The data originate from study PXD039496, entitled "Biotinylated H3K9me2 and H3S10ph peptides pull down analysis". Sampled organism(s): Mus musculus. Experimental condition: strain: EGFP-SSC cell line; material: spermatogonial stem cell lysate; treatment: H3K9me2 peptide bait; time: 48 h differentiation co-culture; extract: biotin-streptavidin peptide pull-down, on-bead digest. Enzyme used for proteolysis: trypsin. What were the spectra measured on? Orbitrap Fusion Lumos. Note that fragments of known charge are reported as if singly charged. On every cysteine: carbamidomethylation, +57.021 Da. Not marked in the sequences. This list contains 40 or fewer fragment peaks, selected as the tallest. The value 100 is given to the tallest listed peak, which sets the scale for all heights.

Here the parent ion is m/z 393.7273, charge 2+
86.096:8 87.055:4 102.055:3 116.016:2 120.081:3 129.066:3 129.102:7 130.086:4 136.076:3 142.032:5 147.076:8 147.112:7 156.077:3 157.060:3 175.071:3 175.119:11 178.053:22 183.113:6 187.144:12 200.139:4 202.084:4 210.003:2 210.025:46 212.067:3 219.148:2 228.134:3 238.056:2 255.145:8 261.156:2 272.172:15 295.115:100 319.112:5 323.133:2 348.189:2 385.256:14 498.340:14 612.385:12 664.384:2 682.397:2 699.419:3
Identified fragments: 86.096 L/I immonium, 87.055 N immonium, 147.076 a2, 157.060 b2-H2O, 175.071 b2, 175.119 y1, 255.145 y2-NH3, 272.172 y2, 385.256 y3, 498.340 y4, 612.385 y5, 699.419 y6
Peptide candidates:
- SSNILPR (high, 99%)
Modifications: none | Elemental formula: C33H59N11O11 | Calculated mass: 785.4396 Da | Precursor mass error: +0.6 ppm | Matched intensity: 28% | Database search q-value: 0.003 | Source protein: Pogo transposable element with ZNF domain (Pogz, Q8BZH4) | Residues: 838-844 | Species: Mus musculus | Observed mass: 785.440 Da | Residues the ladder does not order: none